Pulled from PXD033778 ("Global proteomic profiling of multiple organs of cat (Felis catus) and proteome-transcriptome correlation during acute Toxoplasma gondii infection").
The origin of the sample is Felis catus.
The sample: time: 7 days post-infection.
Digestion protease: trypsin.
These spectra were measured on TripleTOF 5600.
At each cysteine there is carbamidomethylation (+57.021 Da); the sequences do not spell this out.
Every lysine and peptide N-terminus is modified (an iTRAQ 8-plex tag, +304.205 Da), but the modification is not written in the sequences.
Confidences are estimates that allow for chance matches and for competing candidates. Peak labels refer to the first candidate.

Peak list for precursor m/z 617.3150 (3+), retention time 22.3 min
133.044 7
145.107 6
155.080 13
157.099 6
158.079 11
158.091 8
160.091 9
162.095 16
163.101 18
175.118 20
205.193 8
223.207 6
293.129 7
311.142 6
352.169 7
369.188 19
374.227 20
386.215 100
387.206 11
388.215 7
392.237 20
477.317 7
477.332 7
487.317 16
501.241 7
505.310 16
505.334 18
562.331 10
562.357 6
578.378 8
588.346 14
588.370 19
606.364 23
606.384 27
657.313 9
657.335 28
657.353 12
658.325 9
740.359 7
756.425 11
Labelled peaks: y(3) at 386.215, y(6) at 657.335, b(3) at 606.384, y(1) at 175.118, y(3)-NH3 at 369.188, b(3)-H2O at 588.370, b(2) at 505.334, b(2)-H2O at 487.317, internal-PG at 155.080, a(3) at 578.378, y(1)-NH3 at 158.091, y(4) at 501.241, a(2) at 477.332, C(cam) immonium at 133.044, internal-VG at 157.099
Ranked matches: {"SLTPGSSCVGVDPNR": "90%"}
Modifications: only the fixed ones
Chemical formula: C69[13C]7H128N23[15N]O27S
Calculated monoisotopic mass: 1848.9307 Da
Mass error: -4.0 ppm
Intensity explained: 52%
Backbone bonds with an ion: 6 of 14
Protein: Carboxypeptidase A1 (CPA1, A0ABI7WM76)
Protein positions: 248-262
Species: Felis catus
Measured neutral mass: 1848.923 Da